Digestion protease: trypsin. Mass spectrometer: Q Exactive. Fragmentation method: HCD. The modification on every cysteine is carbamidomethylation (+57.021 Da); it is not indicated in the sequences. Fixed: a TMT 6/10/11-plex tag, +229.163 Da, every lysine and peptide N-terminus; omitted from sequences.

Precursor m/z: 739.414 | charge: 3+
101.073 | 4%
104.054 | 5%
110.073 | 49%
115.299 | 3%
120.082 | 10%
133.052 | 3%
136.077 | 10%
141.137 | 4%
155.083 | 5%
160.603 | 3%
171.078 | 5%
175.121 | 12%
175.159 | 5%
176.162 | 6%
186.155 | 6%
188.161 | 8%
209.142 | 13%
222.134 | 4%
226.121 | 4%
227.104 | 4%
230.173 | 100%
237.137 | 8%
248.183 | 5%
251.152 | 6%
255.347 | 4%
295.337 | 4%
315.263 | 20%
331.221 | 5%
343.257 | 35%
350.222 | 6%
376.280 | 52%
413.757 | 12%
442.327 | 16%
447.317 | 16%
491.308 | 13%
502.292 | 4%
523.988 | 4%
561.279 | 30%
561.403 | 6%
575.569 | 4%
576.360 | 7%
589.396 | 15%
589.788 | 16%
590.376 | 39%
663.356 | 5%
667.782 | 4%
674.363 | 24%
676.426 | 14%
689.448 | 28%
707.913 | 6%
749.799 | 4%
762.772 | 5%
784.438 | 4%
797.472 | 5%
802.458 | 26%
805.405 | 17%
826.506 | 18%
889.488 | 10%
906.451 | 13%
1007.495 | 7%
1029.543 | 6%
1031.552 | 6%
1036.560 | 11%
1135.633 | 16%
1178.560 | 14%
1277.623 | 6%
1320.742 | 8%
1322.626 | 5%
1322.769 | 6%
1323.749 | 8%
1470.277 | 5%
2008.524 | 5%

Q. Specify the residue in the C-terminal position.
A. Lysine, written K.

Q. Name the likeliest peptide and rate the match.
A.
1) ESDIMTTNGVIHVVDK [99%]

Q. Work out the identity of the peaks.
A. 104.054: imm M, 110.073: imm H, 230.173: tag ion, 331.221: a1, 350.222: VIH internal, 376.280: y1, 413.757: y5^2+, 491.308: y2, 561.279: b3, 590.376: y3, 674.363: b4, 689.448: y4, 805.405: b5, 826.506: y5, 906.451: b6, 1007.495: b7, 1178.560: b9, 1277.623: b10

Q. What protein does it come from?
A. Periostin (Postn, Q62009, Mus musculus), residues 613 to 628.

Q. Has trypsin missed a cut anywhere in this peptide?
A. There are none.

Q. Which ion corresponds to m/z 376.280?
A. m/z 376.280 is due to y1, that is, the last residue (K), charge 1+.